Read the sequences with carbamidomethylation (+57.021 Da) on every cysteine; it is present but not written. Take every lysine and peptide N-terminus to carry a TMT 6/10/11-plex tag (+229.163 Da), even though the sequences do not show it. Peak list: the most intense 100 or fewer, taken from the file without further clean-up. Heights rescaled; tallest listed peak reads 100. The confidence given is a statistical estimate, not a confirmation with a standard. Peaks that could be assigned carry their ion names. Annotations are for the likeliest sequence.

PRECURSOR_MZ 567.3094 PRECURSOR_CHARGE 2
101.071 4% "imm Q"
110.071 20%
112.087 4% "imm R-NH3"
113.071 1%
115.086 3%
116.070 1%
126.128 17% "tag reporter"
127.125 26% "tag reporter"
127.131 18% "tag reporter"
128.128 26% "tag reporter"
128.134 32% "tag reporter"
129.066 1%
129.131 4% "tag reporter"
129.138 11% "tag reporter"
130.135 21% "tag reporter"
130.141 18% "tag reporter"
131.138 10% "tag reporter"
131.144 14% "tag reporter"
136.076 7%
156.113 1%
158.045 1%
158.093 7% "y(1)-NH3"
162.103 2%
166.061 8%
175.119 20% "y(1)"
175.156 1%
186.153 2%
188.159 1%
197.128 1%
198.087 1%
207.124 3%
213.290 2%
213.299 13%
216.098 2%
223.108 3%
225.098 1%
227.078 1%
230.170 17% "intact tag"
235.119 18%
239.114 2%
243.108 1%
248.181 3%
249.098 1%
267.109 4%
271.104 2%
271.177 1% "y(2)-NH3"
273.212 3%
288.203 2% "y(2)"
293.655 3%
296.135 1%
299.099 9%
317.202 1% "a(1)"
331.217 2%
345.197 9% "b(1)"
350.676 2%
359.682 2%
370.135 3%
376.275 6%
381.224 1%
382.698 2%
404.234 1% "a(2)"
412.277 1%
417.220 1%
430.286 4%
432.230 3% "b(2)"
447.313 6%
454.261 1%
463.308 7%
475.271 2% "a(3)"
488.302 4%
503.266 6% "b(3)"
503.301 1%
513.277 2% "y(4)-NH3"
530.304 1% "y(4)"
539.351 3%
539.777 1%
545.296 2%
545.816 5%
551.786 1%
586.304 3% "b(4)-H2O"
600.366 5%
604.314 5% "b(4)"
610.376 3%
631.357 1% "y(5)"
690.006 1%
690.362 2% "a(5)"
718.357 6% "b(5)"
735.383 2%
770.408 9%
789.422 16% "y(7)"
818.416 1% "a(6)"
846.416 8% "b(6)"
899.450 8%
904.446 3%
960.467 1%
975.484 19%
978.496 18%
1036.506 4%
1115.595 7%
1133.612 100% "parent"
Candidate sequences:
* DSATNQIR (very high, 99%)
Mods: only the fixed ones | Formula: C43[13C]4H81N14[15N]O17 | Monoisotopic mass: 1132.6039 Da | Precursor mass error: +0.3 ppm | Intensity explained: 62% | Bond coverage: 7 of 7 | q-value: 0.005 | Taxon: Homo sapiens

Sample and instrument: The sample was sourced from Homo sapiens. Protein cleavage by trypsin. Source instrument: Q Exactive HF-X. Fragments with a clear isotope pattern were recalculated as singly charged ions.